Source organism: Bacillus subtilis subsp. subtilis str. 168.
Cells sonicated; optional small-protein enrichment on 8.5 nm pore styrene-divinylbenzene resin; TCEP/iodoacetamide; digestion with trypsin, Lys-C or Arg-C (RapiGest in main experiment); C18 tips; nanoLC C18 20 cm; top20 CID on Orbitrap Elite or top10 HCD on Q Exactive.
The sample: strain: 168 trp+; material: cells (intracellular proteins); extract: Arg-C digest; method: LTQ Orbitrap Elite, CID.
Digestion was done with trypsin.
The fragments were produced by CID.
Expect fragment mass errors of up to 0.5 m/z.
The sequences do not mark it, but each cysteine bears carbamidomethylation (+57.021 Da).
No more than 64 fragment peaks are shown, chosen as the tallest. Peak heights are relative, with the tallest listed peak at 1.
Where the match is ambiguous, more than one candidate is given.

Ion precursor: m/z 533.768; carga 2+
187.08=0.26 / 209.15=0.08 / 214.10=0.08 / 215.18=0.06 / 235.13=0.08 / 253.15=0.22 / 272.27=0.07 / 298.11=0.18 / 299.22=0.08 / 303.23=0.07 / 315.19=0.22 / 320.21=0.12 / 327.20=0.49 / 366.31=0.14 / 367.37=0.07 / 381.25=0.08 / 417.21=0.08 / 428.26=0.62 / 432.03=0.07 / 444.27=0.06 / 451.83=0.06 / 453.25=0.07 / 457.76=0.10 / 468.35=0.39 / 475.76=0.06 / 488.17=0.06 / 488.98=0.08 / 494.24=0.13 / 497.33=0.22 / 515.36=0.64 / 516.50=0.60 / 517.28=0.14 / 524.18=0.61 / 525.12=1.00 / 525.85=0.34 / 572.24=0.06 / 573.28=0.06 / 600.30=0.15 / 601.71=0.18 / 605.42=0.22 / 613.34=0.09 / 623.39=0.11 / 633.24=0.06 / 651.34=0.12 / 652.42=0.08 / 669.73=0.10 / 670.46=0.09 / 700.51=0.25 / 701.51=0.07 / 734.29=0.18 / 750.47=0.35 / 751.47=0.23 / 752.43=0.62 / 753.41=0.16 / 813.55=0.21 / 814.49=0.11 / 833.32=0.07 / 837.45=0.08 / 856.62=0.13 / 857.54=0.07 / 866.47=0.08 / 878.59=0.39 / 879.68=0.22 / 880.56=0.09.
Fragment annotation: 253.15 [y2 +PH] | 381.25 [y3 +K] | 494.24 [y4 +I] | 623.39 [y5 +E] | 752.43 [y6 +E] | 315.19 [b2 +WQ] | 444.27 [b3 +E] | 573.28 [b4 +E] | 235.13 [y2-H2O] | 605.42 [y5-H2O] | 298.11 [b2-NH3] | 525.12 [p-H2O++] | 753.41 [y6 13C]
Candidate: WQEEIKPH (0.99)
Elemental formula: C49H71N13O14 | Theoretical neutral mass: 1065.5243 Da | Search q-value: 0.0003 | Species: Bacillus subtilis | Stretches of unproven order: W1-Q2, P7-H8